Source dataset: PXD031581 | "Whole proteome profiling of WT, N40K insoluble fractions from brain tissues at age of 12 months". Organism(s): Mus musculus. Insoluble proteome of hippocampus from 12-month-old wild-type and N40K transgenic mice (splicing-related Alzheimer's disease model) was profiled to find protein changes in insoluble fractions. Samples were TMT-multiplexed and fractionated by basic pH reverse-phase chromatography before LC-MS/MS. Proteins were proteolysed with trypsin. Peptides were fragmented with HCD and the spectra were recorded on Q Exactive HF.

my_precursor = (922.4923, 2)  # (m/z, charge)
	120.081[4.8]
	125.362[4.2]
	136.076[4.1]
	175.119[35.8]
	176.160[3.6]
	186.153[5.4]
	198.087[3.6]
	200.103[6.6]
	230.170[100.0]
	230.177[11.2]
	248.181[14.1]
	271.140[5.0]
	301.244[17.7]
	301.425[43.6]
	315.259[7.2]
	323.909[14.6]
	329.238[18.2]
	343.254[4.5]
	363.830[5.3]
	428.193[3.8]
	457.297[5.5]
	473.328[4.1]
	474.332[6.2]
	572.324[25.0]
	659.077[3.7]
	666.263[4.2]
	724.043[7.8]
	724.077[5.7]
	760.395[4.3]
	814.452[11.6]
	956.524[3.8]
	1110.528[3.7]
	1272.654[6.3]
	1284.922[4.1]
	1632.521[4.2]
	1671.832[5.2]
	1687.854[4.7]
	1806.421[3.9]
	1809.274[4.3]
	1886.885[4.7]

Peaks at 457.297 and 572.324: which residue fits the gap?
Observed 115.027, residue mass 115.027, matched to aspartate (D).

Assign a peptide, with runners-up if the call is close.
{"(tmt)-VQDLEAAQALAQSDR": "confident"}

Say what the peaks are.
175.119 is y1, 230.170 is tag ion, 271.140 is int(AAQ), 301.244 is a1, 329.238 is b1, 457.297 is b2, 572.324 is b3, 760.395 is y7, 814.452 is b5, 956.524 is b7, 1272.654 is y12

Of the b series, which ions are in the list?
b1, b2, b3, b5 and b7.

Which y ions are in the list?
y1, y7 and y12.